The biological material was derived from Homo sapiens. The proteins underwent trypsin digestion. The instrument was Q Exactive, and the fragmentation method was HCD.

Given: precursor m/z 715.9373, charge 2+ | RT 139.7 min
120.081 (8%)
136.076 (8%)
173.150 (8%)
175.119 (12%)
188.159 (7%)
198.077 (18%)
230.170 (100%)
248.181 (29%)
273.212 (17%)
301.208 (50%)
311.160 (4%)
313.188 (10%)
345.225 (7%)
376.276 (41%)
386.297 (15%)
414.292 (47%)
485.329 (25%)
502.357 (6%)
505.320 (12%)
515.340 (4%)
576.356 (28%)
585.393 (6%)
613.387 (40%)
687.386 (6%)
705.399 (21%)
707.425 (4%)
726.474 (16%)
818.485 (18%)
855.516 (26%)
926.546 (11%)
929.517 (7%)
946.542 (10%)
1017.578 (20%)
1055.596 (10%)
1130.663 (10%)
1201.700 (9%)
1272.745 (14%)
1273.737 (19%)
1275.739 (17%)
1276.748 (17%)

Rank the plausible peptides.
[TMT6plex]-ALAQLEAEK[TMT6plex]
Match confidence: almost certain, 99%

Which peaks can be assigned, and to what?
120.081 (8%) [unassigned]
136.076 (8%) [unassigned]
173.150 (8%) [unassigned]
175.119 (12%) [unassigned]
188.159 (7%) [unassigned]
198.077 (18%) [unassigned]
230.170 (100%) [intact tag]
248.181 (29%) [unassigned]
273.212 (17%) [a1]
301.208 (50%) [b1]
311.160 (4%) [unassigned]
313.188 (10%) [internal-LAQ]
345.225 (7%) [unassigned]
376.276 (41%) [y1]
386.297 (15%) [a2]
414.292 (47%) [b2]
485.329 (25%) [b3]
502.357 (6%) [unassigned]
505.320 (12%) [y2]
515.340 (4%) [unassigned]
576.356 (28%) [y3]
585.393 (6%) [a4]
613.387 (40%) [b4]
687.386 (6%) [y4-H2O]
705.399 (21%) [y4]
707.425 (4%) [p-NH3^2]
726.474 (16%) [b5]
818.485 (18%) [y5]
855.516 (26%) [b6]
926.546 (11%) [b7]
929.517 (7%) [y6-NH3]
946.542 (10%) [y6]
1017.578 (20%) [y7]
1055.596 (10%) [b8]
1130.663 (10%) [y8]
1201.700 (9%) [unassigned]
1272.745 (14%) [unassigned]
1273.737 (19%) [unassigned]
1275.739 (17%) [unassigned]
1276.748 (17%) [unassigned]

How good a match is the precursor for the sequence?
Error in ppm: +3.8 (calculated m/z 715.9346).

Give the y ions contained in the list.
y1, y2, y3, y4, y5, y6, y7 and y8.